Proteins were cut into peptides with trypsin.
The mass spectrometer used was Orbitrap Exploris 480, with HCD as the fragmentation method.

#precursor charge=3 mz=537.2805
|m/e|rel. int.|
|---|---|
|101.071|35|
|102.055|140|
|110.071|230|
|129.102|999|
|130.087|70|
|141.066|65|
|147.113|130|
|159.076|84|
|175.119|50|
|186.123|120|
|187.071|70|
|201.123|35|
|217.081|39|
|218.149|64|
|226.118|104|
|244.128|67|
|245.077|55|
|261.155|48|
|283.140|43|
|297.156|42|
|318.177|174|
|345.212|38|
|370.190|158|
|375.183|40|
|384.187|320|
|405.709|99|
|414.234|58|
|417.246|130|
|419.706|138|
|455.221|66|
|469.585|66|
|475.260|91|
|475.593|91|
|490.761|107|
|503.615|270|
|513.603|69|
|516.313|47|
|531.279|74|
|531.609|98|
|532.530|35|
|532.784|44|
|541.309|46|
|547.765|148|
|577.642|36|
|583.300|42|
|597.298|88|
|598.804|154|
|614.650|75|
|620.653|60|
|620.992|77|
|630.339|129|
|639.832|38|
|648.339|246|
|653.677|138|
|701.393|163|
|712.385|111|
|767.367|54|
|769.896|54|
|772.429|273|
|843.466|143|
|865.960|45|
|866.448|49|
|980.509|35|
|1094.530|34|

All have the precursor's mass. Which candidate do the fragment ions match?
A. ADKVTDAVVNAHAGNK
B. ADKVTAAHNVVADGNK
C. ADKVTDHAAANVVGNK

C: ADKVTDHAAANVVGNK.

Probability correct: 0.99
Fragment annotation: y1 (147.113) | y2 (261.155) | y3 (318.177) | y4 (417.246) | y5 (516.313) | y7 (701.393) | y8 (772.429) | y9 (843.466) | y10^2+ (490.761) | y12^2+ (598.804) | y13^2+ (648.339) | y14^2+ (712.385) | y14^3+ (475.260) | y15^2+ (769.896) | y15^3+ (513.603) | b2 (187.071) | b4 (414.234) | b7 (767.367) | b7^2+ (384.187) | b8^2+ (419.706) | b9^2+ (455.221) | b11 (1094.530) | b11^2+ (547.765) | b12^2+ (597.298) | y1-H2O (129.102) | y1-NH3 (130.087) | y2-NH3 (244.128) | b3-H2O (297.156) | b7-H2O^2+ (375.183) | a2 (159.076) | precursor-H2O^3+ (531.279) | precursor-NH3^3+ (531.609) | int VT (201.123) | int TD (217.081) | immonium H (110.071) | y14^3+ M+1 (475.593)